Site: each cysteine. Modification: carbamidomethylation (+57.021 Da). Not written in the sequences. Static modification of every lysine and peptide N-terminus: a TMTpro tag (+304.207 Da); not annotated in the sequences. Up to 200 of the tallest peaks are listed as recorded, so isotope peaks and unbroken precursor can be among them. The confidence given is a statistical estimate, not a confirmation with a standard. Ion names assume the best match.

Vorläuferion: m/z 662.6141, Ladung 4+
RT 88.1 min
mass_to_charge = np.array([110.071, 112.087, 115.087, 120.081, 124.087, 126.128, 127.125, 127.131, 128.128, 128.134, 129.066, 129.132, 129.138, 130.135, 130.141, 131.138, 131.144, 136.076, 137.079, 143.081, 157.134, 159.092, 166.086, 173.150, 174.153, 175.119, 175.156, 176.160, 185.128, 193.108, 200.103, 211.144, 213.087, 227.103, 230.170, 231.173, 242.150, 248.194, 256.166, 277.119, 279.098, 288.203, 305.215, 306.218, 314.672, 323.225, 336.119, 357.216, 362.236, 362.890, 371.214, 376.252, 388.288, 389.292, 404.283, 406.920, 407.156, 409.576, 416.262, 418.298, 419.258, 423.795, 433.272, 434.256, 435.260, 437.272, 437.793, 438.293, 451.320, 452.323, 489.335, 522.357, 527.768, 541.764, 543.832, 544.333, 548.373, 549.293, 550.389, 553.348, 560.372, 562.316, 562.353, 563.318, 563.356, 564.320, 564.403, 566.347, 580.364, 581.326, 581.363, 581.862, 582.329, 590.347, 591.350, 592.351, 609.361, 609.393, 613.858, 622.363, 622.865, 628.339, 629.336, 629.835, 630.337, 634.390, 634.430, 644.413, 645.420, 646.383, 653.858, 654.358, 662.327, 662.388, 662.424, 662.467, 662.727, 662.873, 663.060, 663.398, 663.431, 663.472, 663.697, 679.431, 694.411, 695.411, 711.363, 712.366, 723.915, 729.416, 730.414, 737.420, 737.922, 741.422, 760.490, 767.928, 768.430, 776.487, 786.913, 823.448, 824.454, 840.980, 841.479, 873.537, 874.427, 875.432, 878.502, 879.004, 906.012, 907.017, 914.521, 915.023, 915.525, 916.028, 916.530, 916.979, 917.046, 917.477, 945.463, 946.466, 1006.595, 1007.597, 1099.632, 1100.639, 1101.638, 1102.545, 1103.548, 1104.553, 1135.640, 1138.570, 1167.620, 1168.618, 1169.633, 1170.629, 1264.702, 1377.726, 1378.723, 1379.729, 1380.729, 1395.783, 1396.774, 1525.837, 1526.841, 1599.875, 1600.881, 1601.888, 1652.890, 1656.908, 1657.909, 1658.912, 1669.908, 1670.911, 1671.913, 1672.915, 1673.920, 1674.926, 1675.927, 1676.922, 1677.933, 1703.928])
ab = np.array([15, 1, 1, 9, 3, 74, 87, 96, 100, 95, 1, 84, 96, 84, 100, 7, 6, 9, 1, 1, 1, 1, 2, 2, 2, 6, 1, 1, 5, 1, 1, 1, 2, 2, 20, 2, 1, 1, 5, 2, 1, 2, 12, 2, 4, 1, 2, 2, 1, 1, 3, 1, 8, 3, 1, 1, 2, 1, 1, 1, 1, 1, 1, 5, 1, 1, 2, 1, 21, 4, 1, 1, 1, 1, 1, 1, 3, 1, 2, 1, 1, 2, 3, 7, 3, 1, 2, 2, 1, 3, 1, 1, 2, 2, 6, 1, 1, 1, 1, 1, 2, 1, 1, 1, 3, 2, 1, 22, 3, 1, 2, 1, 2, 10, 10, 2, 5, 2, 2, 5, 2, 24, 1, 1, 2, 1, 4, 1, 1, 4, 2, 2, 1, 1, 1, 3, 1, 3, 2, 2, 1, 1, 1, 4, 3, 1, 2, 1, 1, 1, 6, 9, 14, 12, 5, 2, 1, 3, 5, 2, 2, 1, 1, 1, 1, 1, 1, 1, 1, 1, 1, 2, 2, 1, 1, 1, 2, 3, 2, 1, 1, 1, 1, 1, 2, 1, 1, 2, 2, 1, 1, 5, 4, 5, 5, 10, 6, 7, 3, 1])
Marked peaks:
  451.320 y1
  550.389 y2
  679.431 y3
  776.487 y4
  873.537 y5
  437.272 y5++
  362.236 b1
  711.363 b4
  874.427 b5
  945.463 b6
  541.764 b7++
  549.293 b9+++
  878.502 y10-H2O++
  110.071 H immonium
  120.081 F immonium
  136.076 Y immonium
  305.215 cleaved tag
  126.128 tag reporter
  127.125 tag reporter
  127.131 tag reporter
  128.128 tag reporter
  128.134 tag reporter
  129.132 tag reporter
  129.138 tag reporter
  130.135 tag reporter
  130.141 tag reporter
  131.138 tag reporter
  131.144 tag reporter
  137.079 Y immonium 13C
  306.218 cleaved tag 13C
  452.323 y1 13C
  712.366 b4 13C
  875.432 b5 13C
  879.004 y10-H2O++ 13C
  946.466 b6 13C
Match: GFSDYAHMKEPPEVK (0.99)
Mods: only the fixed ones
Error: -0.9 ppm
Share of listed intensity explained: 68%
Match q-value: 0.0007
Source protein: Nebulette (NEBL, O76041)
Position in protein: 135-149
Protein's organism: Homo sapiens
Neutral mass: 2646.427 Da
Order taken from the database: F2-D4, M8-K9

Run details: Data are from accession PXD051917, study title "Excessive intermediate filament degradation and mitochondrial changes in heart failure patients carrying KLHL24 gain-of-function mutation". Organism of origin: Homo sapiens. Protein cleavage by trypsin. Recorded with HCD fragmentation (instrument: Orbitrap Exploris 480).